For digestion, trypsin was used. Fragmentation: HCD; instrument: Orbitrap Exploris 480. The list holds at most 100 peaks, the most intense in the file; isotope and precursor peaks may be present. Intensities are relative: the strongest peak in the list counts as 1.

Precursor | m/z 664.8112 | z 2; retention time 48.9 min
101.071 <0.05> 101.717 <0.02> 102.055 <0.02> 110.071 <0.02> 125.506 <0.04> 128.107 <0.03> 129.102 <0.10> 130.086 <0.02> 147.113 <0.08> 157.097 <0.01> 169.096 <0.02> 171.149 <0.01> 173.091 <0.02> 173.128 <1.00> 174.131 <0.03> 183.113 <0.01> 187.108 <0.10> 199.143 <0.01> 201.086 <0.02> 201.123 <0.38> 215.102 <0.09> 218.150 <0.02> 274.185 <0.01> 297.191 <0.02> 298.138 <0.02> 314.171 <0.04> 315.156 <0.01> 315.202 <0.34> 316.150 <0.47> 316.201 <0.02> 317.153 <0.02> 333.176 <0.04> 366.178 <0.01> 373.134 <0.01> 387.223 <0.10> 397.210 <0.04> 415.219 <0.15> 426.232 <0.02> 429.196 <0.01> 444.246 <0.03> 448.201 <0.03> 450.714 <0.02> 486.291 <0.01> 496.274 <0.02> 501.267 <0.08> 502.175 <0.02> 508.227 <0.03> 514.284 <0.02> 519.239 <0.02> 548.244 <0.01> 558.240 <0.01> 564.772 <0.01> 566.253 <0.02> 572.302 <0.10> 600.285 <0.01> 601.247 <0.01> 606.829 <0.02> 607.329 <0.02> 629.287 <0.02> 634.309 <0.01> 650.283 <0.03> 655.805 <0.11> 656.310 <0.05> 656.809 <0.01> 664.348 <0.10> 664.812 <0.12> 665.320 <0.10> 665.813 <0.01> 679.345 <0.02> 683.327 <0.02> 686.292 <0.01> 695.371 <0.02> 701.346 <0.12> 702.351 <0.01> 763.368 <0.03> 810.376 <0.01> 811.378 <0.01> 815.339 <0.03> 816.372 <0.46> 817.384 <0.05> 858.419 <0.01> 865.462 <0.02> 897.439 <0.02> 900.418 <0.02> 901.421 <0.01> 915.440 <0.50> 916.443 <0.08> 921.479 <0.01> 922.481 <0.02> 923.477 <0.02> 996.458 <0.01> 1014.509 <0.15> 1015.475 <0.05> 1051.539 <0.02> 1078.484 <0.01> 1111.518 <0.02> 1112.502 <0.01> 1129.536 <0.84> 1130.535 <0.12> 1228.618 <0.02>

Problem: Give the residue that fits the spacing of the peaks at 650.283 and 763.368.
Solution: They sit 113.085 apart, and that matches leucine or isoleucine (L/I) (residue mass 113.084).

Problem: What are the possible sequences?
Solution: EAIDHLMAN[Deamidated]GEK (99%)

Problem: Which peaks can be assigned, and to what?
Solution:
  102.055 a1
  110.071 immonium H
  129.102 y1-H2O
  130.086 y1-NH3
  147.113 y1
  173.091 a2
  201.086 b2
  314.171 b3
  316.150 y3-NH3
  317.153 y3-NH3+i
  333.176 y3
  429.196 b4
  448.201 y4
  450.714 y8^2
  508.227 y9^2
  519.239 y5
  548.244 b5-H2O
  564.772 y10^2
  566.253 b5
  600.285 y11^2
  650.283 y6
  655.805 precursor-H2O^2
  656.310 precursor-H2O^2+i
  656.809 precursor-H2O^2+2i
  664.812 precursor^2
  665.320 precursor^2+i
  679.345 b6
  763.368 y7
  810.376 b7
  811.378 b7+i
  900.418 y8
  901.421 y8+i
  996.458 b9
  1111.518 y10-NH3

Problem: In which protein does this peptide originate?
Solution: Pyruvate synthase (HMPREF2531_00456, A0A139LU53, Bacteroides intestinalis), residues 287 to 298 (shared; other genes: 1).